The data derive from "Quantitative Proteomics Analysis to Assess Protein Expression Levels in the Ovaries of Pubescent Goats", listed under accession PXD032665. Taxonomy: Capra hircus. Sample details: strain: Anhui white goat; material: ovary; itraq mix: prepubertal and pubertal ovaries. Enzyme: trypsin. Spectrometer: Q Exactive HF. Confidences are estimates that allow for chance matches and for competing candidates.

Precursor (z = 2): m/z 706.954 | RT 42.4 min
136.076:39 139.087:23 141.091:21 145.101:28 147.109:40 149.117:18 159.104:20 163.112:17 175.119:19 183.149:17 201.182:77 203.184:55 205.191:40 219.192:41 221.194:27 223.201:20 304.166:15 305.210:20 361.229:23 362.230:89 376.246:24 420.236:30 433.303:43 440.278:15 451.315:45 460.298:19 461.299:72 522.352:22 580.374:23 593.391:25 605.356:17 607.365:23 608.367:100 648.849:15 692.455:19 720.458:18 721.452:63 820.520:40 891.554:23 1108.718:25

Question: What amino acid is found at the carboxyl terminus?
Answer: K, that is, lysine.

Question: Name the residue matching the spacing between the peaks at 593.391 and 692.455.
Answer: The two peaks differ by 99.064; this matches valine (V), residue mass 99.068.

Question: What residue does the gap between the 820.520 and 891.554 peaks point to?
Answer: A difference of 71.034 is observed; it matches alanine (A), residue mass 71.037.

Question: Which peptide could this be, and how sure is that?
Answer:
1. [iTRAQ8plex]-GVFIVAAK[iTRAQ8plex] (99%)

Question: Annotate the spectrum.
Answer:
608.367	b3
362.230	b1
461.299	b2
721.452	b4
451.315	y1
433.303	a2
820.520	b5
593.391	y3
580.374	a3
891.554	b6
522.352	y2
305.210	tag ion
692.455	y4